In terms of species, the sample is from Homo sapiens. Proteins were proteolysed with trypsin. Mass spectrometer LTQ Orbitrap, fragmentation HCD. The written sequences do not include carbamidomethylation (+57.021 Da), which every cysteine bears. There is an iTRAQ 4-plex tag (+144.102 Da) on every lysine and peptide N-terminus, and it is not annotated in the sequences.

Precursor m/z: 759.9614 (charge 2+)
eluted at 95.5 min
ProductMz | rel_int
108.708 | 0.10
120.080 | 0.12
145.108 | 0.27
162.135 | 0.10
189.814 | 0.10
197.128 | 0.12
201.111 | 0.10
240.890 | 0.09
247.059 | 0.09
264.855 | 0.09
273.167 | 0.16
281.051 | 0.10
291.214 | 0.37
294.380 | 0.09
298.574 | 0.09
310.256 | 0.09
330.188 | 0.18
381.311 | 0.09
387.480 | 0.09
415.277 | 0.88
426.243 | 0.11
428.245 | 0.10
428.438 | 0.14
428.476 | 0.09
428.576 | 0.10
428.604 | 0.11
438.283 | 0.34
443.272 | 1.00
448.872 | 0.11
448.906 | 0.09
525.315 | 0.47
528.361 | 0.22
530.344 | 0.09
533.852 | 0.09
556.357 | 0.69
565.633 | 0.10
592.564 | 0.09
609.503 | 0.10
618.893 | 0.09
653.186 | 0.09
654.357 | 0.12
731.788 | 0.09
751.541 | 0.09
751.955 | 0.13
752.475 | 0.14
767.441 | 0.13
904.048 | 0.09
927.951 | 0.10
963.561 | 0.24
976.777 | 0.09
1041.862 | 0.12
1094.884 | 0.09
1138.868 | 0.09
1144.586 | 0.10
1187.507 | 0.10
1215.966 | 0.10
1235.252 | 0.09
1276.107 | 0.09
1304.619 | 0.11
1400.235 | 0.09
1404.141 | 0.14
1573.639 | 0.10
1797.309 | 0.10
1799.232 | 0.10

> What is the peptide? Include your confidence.
QGLLPVLESFK - 0.99

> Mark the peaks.
120.080 (imm(F)), 145.108 (tag ion), 197.128 (PV internal), 273.167 (b1), 291.214 (y1), 330.188 (b2), 415.277 (a3), 426.243 (b3-NH3), 438.283 (y2), 443.272 (b3), 525.315 (y3), 528.361 (a4), 556.357 (b4), 654.357 (y4), 752.475 (b6), 767.441 (y5), 963.561 (y7)